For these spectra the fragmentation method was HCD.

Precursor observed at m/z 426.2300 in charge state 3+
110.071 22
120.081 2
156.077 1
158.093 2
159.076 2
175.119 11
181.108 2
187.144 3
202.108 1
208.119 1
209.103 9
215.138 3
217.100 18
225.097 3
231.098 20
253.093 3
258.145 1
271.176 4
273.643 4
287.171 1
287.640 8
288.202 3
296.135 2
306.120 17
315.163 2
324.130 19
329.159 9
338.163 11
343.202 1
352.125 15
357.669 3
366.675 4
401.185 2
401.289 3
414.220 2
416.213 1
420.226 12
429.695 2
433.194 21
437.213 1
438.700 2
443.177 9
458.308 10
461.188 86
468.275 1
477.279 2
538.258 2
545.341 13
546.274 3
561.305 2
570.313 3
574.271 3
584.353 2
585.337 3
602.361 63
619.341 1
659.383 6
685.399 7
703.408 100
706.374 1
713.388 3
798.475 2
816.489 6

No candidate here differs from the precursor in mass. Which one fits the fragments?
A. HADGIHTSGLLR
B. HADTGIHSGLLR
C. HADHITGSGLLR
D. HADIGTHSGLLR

The answer is C, HADHITGSGLLR. For the b and y ions, the match counts are 11 for A, 11 for B, 19 for C and 12 for D.

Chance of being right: 99%
Fragment annotation: 175.12 y(1), 288.20 y(2), 401.29 y(3), 458.31 y(4), 545.34 y(5), 602.36 y(6), 703.41 y(7), 816.49 y(8), 477.28 y(9)^2, 570.31 y(11)^2, 209.10 b(2), 324.13 b(3), 461.19 b(4), 231.10 b(4)^2, 574.27 b(5), 287.64 b(5)^2, 338.16 b(6)^2, 366.68 b(7)^2, 438.70 b(9)^2, 158.09 y(1)-NH3, 271.18 y(2)-NH3, 584.35 y(6)-H2O, 585.34 y(6)-NH3, 685.40 y(7)-H2O, 343.20 y(7)-H2O^2, 798.48 y(8)-H2O, 468.28 y(9)-H2O^2, 561.31 y(11)-H2O^2, 306.12 b(3)-H2O, 443.18 b(4)-H2O, 329.16 b(6)-H2O^2, 357.67 b(7)-H2O^2, 401.19 b(8)-H2O^2, 429.70 b(9)-H2O^2, 181.11 a(2), 296.14 a(3), 433.19 a(4), 546.27 a(5), 420.23 precursor-H2O^3, 159.08 internal TG, 187.14 internal IT-CO, 215.14 internal IT, 225.10 internal DH-CO, 253.09 internal DH, 258.15 internal SGL, 315.16 internal GSGL, 437.21 internal ADHI, 110.07 imm(H)